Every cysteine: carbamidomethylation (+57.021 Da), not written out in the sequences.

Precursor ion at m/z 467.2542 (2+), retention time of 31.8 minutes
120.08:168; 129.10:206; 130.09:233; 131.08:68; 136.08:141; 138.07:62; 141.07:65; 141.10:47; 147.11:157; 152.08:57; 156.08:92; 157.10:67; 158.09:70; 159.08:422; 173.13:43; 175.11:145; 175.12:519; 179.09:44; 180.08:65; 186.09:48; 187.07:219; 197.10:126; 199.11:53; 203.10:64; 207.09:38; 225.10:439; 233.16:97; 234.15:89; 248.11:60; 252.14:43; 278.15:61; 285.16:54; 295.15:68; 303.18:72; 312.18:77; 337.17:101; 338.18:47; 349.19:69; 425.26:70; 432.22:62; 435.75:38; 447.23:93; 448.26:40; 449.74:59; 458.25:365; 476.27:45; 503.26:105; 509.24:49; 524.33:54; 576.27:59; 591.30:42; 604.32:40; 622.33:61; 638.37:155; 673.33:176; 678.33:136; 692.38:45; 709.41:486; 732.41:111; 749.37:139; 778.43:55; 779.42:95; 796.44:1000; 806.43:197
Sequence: HSPSPRPR
Estimated confidence: 80%
Other candidates: nothing close
Annotation: 175.12 y1; 709.41 y6; 796.44 y7; 225.10 b2; 158.09 y1-NH3; 692.38 y6-NH3; 778.43 y7-H2O; 779.42 y7-NH3; 207.09 b2-H2O; 197.10 a2; 458.25 prec-H2O^2
Probably mixed in: DAASDLESK, 2+, precursor 468.22. Ions: 147.11 y1; 187.07 b2; 234.15 y2; 476.27 y4; 591.30 y5; 678.33 y6; 749.37 y7

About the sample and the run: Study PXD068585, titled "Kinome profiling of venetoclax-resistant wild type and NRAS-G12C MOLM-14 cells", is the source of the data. Source species: Homo sapiens. The sample: strain: MOLM-14; material: cells; genotype: NRAS G12C; extract: multiplexed kinase inhibitor bead enrichment. Protein digestion was performed with trypsin. MS/MS on Q Exactive HF, fragmentation by HCD.